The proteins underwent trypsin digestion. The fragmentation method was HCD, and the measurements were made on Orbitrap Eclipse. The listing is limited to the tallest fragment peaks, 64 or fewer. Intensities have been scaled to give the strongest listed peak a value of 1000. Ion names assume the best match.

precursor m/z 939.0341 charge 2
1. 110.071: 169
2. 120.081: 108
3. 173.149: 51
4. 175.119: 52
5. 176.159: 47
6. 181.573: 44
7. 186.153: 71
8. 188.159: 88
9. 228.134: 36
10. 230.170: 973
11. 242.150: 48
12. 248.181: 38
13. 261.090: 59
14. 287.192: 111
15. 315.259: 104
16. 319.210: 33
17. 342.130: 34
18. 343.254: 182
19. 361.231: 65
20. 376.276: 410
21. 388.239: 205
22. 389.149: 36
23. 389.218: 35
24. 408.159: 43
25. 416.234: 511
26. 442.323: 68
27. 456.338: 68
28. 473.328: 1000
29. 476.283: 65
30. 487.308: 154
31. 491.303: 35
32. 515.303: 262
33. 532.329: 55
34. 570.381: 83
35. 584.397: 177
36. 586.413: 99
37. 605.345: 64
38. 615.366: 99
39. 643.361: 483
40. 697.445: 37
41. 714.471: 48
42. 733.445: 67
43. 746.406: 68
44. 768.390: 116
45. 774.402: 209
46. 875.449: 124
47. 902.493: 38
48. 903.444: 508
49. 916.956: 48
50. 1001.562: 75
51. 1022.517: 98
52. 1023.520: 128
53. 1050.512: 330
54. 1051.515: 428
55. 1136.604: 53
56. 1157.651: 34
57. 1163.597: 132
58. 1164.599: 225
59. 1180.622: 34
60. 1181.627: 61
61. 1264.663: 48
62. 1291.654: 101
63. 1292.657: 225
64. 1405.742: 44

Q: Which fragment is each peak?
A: 120.081 = Imm-F, 228.134 = internal VQ, 230.170 = whole tag, 242.150 = internal IQ, 261.090 = internal ME, 287.192 = b1+, 376.276 = y1+, 388.239 = a2+, 389.149 = internal QME, 389.218 = internal FIQ, 408.159 = internal MEF, 416.234 = b2+, 473.328 = y2+, 487.308 = a3+, 515.303 = b3+, 586.413 = y3+, 615.366 = a4+, 643.361 = b4+, 697.445 = y4-NH3+, 714.471 = y4+, 746.406 = a5+, 774.402 = b5+, 875.449 = a6+, 903.444 = b6+, 1022.517 = a7+, 1050.512 = b7+, 1051.515 = b7+ 13C, 1163.597 = b8+, 1291.654 = b9+

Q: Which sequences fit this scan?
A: (tmt)-GEVQMEFIQLPK(tmt)
Certainty: 0.99

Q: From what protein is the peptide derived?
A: Microtubule-associated protein 2 (Map2, P20357), residues 1196 to 1207.

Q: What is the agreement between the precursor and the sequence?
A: Theoretical m/z 939.0340; mass error +0.1 ppm.

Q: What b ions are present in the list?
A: b1, b2, b3, b4, b5, b6, b7, b8 and b9.

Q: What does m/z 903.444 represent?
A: The signal at m/z 903.444 is annotated b6+: the first 6 residues (GEVQME), charge 1+.